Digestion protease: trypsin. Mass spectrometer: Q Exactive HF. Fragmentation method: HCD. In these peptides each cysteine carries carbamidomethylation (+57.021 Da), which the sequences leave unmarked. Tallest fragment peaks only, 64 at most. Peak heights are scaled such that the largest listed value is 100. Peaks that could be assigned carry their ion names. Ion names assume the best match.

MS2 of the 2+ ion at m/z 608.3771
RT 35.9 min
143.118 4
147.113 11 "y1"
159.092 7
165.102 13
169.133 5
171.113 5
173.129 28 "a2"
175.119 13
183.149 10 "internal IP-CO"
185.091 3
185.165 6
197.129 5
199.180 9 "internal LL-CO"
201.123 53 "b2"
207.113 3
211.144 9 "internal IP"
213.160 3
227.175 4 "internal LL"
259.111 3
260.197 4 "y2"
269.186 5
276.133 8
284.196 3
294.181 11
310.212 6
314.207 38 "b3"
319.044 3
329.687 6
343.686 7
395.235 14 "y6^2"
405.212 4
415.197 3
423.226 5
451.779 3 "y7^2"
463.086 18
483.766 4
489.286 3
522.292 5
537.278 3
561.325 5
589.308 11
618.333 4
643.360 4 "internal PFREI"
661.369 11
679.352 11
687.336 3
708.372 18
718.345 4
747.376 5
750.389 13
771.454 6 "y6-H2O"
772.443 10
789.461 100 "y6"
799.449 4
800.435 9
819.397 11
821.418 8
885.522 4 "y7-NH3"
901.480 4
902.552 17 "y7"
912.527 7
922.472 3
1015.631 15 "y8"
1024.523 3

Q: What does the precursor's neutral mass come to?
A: It is 1214.740 Da, since (m/z − 1.00728) × 2 gives that value.

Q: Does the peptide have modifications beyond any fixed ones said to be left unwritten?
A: No, there is none to report.

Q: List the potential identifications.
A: SLLIPFREIK
How sure: 95%
Close rivals: none

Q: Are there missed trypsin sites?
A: 1; cleavage was missed after R7.

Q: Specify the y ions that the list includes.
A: y1, y2, y6, y7 and y8.

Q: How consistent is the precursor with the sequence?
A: Calculated m/z: 608.3766; error: +0.8 ppm.

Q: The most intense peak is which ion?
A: Identity of m/z 789.461: y6 - the last 6 residues (PFREIK), charge 1+.